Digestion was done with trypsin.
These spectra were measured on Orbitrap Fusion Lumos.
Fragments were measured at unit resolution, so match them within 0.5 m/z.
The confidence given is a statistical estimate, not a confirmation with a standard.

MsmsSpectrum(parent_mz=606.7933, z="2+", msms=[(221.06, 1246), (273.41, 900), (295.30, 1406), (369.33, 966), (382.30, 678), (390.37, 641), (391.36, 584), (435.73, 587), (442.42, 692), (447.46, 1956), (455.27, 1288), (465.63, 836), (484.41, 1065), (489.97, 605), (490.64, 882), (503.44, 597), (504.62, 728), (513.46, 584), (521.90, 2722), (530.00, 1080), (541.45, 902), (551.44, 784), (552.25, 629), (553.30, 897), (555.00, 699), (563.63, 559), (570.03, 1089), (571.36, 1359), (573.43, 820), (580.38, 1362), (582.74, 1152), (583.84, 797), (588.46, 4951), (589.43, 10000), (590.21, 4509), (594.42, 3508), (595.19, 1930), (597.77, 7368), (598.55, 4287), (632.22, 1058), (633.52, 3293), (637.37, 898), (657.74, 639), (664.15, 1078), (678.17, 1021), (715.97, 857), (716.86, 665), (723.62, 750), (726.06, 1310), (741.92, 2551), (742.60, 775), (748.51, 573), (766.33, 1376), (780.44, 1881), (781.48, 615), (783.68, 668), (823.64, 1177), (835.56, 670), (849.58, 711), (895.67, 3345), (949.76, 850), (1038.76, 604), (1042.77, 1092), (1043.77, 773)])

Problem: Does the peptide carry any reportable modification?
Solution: The answer is no.

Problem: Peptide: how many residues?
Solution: Residues: 11.

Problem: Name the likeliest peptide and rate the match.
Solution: GLFDFWGGSAR
Chance of being right: 99%

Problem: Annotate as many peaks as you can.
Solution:
- y4+, 390.37
- y5+ +G, 447.46
- y6+ +W, 633.52
- y7+ +F, 780.44
- y8+ +D, 895.67
- y9+ +F, 1042.77
- y9++, 521.90
- b5+, 580.38
- b7+ +WG, 823.64
- b10+ +GSA, 1038.76
- b6-H2O+, 748.51
- b9-H2O+, 949.76
- precursor-H2O++, 597.77
- y7+ isotope, 781.48
- y9+ isotope, 1043.77

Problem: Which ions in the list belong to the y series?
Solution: y4, y5, y6, y7, y8 and y9.

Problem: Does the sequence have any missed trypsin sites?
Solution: No, none.